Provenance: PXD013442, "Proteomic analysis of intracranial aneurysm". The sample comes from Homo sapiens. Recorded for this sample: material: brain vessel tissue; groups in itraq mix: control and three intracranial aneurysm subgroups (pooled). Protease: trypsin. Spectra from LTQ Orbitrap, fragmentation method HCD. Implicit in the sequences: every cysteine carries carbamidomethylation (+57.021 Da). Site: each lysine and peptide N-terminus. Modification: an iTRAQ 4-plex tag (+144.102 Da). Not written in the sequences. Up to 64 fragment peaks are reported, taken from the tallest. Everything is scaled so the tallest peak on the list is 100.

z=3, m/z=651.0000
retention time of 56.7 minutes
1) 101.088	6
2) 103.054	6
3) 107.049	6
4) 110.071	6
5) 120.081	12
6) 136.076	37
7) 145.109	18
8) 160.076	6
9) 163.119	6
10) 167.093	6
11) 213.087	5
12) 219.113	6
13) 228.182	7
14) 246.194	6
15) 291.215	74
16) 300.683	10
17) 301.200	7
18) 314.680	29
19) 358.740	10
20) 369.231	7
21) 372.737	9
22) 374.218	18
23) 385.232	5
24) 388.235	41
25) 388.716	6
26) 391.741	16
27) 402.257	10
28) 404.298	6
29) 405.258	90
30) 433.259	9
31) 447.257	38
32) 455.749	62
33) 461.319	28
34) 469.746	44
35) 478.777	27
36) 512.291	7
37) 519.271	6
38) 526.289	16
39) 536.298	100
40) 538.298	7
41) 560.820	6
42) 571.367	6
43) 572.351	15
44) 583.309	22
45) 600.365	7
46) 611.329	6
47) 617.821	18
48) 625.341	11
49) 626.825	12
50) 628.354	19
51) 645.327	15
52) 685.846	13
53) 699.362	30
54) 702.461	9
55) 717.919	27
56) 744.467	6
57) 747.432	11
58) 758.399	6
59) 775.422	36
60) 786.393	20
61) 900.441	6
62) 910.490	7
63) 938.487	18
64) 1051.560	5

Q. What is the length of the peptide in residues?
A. Its length is 13 residues.

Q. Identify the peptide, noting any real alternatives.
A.
* TRPEFYLNSYMNK [0.99]

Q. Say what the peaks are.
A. F immonium = 120.081 | Y immonium = 136.076 | tag ion = 145.109 | y1 = 291.215 | b4 2+ = 314.680 | b2-NH3 = 385.232 | y2-NH3 = 388.235 | b2 = 402.257 | y2 = 405.258 | b6 2+ = 469.746 | y3-NH3 = 519.271 | b7 2+ = 526.289 | y3 = 536.298 | b8 2+ = 583.309 | b4-NH3 = 611.329 | b9-H2O 2+ = 617.821 | b9 2+ = 626.825 | b4 = 628.354 | prec-NH3 3+ = 645.327 | y4 = 699.362 | a5 = 747.432 | b5-NH3 = 758.399 | b5 = 775.422 | y5 = 786.393 | y6 = 900.441 | a6 = 910.490 | b6 = 938.487 | b7 = 1051.560